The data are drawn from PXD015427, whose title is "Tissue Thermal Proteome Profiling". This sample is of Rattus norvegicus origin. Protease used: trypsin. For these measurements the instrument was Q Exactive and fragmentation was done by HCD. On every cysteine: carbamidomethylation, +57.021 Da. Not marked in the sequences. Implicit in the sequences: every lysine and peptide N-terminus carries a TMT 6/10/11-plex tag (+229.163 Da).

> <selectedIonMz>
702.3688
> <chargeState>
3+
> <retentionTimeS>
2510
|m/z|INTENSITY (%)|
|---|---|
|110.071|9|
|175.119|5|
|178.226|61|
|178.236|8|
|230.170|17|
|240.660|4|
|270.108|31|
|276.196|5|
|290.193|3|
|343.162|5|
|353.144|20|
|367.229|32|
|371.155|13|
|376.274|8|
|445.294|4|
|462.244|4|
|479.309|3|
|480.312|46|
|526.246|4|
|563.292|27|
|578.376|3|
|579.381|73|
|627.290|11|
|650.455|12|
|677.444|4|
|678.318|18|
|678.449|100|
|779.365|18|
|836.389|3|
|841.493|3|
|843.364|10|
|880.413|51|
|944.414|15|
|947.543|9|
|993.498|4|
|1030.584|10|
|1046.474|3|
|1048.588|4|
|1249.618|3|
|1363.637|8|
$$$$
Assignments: b4 at 678.45 | b3 at 579.38 | y8-CH4SO at 880.41 | b2 at 480.31 | b1 at 367.23 | int. PGD at 270.11 | y5-CH4SO at 563.29 | y7-CH4SO at 779.37 | y6-CH4SO at 678.32 | whole tag at 230.17 | y8 at 944.41 | int. PGDT at 371.16 | a4 at 650.46 | y5 at 627.29 | y7 at 843.36 | b8-H2O at 1030.58 | imm H at 110.07 | b7 at 947.54 | y13-CH4SO at 1363.64 | y1 at 175.12 | b2²⁺ at 240.66 | y9-CH4SO at 993.50 | b8 at 1048.59 | y4-CH4SO at 462.24 | y4 at 526.25 | b3²⁺ at 290.19
Candidate sequences:
1) HLVVPGDTITTDTGFM[+15.9949]R [99%]
Mass error: +0.9 ppm
Bond coverage: 11 of 16
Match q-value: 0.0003
Protein's organism: Rattus norvegicus
Measured neutral mass: 2104.085 Da
Stretches of unproven order: P5-D7, T11-D12, G14-M16